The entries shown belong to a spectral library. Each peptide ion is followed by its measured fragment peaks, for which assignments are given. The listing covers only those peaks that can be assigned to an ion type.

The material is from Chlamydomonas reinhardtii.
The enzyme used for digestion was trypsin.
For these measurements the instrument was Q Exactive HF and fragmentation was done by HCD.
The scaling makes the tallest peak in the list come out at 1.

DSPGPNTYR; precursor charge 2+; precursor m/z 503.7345
```text
127.087   0.17 int PG-CO
155.081   0.37 int PG
175.071   0.43 a2
175.119   0.30 y1
203.066   0.10 b2
317.154   0.09 y5-NH3++
325.667   0.43 y5++
338.182   0.11 y2
354.177   0.07 y6++
366.179   0.06 int PGPN
402.703   0.90 y7++
439.230   0.12 y3
553.274   0.14 y4
650.326   0.58 y5
690.321   0.06 y6-NH3
707.347   1.00 y6
804.399   0.41 y7
```
Posterior probability: 0.99

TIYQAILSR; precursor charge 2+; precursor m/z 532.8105
```text
101.072   0.10 imm Q
136.076   0.37 imm Y
173.128   0.05 int LS-CO
175.119   0.09 y1
187.144   1.00 a2
201.124   0.08 int LS
215.139   0.21 b2
262.152   0.06 y2
292.129   0.13 int YQ
363.166   0.07 int YQA
375.236   0.07 y3
476.250   0.04 int IYQA
488.321   0.11 y4
559.357   0.29 y5
670.391   0.07 y6-NH3
687.414   0.16 y6
850.479   0.48 y7
```
Posterior probability: 0.99

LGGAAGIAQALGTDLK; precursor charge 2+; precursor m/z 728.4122
```text
129.102   0.21 y1-H2O
147.113   0.25 y1
171.113   0.29 b2
186.087   0.39 int GGA
228.134   0.78 b3
257.124   0.62 int GGAA
260.197   0.33 y2
271.176   0.44 a4
299.171   0.33 b4
399.235   0.40 a6
427.230   0.36 b6
533.292   0.49 y5
646.378   0.31 y6
717.414   0.38 y7
828.451   0.18 y8-NH3
845.475   0.20 y8
916.509   1.00 y9
1086.617   0.60 y11
1157.653   0.31 y12
```
Posterior probability: 0.99

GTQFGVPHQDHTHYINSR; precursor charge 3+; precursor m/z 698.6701
```text
101.071   0.51 imm Q
110.072   0.16 imm H
131.081   0.12 a2
141.066   0.37 b2-H2O
158.092   0.10 y1-NH3
159.076   0.14 b2
175.119   0.12 y1
207.124   0.10 int PH-CO
235.119   0.46 int PH
269.124   0.33 b3-H2O
287.134   0.14 b3
363.177   0.08 int PHQ
376.194   0.09 y3
478.205   0.17 int PHQD
489.278   0.09 y4
626.795   0.08 y10-H2O++
652.343   0.23 y5
704.328   0.24 y11++
743.852   0.27 y12-H2O++
752.856   0.99 y12++
753.357   1.00 y12++ 13C
789.396   0.19 y6
830.903   0.13 y14++
831.399   0.18 y14++ 13C
890.447   0.12 y7
904.432   0.18 y15++
1027.510   0.19 y8
1142.531   0.15 y9
1270.590   0.16 y10
```
Posterior probability: 0.99

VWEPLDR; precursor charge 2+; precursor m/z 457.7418
```text
102.055   0.09 imm E
159.092   0.18 imm W
175.119   0.58 y1
258.160   0.36 a2
286.155   0.27 b2
483.255   0.07 y4-NH3
500.283   1.00 y4
611.316   0.15 y5-H2O
629.325   0.47 y5
815.402   0.16 y6
```
Posterior probability: 0.98